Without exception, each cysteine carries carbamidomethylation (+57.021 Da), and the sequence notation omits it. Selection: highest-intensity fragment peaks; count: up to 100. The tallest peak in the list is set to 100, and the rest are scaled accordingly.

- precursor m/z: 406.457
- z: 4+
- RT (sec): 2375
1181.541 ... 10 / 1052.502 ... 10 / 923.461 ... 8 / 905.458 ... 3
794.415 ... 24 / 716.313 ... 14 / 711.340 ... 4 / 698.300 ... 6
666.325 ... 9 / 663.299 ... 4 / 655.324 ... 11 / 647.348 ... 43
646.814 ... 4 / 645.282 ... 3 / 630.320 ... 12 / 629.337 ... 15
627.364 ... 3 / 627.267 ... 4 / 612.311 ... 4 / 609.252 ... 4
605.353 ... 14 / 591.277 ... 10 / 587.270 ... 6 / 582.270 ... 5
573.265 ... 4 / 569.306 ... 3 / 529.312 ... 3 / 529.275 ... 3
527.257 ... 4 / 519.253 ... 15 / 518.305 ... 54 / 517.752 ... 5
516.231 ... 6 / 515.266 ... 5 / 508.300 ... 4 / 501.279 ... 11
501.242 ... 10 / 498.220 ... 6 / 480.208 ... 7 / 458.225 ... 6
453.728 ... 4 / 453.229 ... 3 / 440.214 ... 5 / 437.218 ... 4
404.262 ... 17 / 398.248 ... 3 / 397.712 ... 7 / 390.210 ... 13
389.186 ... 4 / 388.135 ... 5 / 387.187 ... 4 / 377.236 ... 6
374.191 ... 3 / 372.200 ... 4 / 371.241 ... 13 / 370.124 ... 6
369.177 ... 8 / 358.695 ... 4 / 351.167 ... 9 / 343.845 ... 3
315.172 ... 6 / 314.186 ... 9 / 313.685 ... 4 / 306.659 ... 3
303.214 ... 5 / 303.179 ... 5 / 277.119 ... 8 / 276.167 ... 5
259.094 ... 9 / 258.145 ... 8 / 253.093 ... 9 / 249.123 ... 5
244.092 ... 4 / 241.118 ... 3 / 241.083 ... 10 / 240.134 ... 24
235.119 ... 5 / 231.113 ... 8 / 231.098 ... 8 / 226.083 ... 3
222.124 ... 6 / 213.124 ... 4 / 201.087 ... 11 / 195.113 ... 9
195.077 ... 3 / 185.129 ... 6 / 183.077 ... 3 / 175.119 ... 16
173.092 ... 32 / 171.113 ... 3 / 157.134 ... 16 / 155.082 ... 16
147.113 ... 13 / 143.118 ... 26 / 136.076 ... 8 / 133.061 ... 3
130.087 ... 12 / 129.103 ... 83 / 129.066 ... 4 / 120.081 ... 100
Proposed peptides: no confident match
Precursor neutral mass: 1621.799 Da

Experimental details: Conditions of this sample: organism: Pleuromamma xiphias; material: whole body (single copepod); setting: open ocean, subtropical Atlantic, plankton tow. Protein cleavage by trypsin. Instrument used: Q Exactive. Fragmentation used: HCD.